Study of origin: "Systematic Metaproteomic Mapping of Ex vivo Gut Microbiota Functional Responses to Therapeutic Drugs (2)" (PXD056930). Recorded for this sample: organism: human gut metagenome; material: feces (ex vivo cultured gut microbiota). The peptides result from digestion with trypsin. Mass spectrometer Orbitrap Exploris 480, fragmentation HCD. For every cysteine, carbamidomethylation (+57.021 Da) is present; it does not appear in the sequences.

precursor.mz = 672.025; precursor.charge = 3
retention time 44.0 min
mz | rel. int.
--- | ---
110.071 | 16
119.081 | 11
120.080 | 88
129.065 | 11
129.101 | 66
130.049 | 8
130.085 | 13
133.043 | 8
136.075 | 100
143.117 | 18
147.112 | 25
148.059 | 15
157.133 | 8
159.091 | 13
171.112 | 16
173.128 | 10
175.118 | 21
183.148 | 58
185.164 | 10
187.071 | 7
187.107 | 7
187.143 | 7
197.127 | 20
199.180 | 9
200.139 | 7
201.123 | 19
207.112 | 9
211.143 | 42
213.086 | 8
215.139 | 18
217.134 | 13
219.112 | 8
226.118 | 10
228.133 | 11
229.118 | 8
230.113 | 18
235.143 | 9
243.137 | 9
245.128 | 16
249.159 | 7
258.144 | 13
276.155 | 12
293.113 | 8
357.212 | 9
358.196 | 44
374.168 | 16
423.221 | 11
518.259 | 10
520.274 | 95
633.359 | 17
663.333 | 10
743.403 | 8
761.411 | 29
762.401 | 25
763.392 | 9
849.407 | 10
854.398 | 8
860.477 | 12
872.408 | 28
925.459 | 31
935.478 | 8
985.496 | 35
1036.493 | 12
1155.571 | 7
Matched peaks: 147.11 (y1 +K), 276.16 (y2 +E), 423.22 (y3 +F), 520.27 (y4 +P), 633.36 (y5 +I), 762.40 (y6 +E), 925.46 (y7 +Y), 357.21 (b3 +IKD), 761.41 (b7), 860.48 (b8 +V), 129.10 (y1-H2O), 130.09 (y1-NH3), 258.14 (y2-H2O), 1036.49 (y8-NH3), 518.26 (y8-H2O 2+), 743.40 (b7-H2O), 143.12 (AV-CO internal), 171.11 (AV internal), 173.13 (VT-CO internal), 183.15 (IP-CO internal), 187.11 (VS internal), 201.12 (VT internal), 211.14 (IP internal), 217.13 (PF-CO internal), 219.11 (FA internal), 230.11 (TQ internal), 245.13 (PF internal), 293.11 (YE internal), 374.17 (PFE internal), 120.08 (imm F), 136.08 (imm Y)
First choice: IKDVSFAVTQYEIPFEK, probability 0.99
Modified residues: none | Bonds covered: 10 of 16